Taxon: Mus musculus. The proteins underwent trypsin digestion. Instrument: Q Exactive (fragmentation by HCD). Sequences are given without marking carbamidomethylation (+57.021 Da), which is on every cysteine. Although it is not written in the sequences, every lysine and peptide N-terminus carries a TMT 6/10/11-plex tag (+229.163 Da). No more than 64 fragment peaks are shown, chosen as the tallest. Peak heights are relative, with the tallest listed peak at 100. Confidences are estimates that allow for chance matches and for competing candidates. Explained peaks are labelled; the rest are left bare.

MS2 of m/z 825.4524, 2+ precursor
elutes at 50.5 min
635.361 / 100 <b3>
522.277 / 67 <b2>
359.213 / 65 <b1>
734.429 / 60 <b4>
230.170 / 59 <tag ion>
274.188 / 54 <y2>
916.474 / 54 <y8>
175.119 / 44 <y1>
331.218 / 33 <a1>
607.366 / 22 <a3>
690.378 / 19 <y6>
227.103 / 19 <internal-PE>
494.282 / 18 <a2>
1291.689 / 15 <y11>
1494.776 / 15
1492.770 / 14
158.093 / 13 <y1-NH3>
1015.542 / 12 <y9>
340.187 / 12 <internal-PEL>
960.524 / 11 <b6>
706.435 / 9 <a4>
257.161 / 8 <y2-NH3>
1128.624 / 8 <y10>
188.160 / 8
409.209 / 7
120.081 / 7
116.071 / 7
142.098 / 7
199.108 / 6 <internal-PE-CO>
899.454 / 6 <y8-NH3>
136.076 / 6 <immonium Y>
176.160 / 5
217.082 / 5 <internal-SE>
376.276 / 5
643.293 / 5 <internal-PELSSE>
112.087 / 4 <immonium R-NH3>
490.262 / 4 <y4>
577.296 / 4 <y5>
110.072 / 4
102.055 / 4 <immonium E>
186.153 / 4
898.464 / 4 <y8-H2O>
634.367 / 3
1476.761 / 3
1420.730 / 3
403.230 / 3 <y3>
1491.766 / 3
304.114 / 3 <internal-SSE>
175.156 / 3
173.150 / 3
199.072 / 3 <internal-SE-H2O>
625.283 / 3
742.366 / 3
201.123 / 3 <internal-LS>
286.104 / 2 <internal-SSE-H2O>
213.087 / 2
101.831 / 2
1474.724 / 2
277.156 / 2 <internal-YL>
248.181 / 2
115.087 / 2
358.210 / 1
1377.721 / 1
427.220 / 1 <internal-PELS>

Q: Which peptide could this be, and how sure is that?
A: EYLVPELSSEVR, probability 99%

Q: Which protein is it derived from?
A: Glutamyl-tRNA(Gln) amidotransferase subunit A, mitochondrial (Qrsl1, Q9CZN8), residues 280 to 291.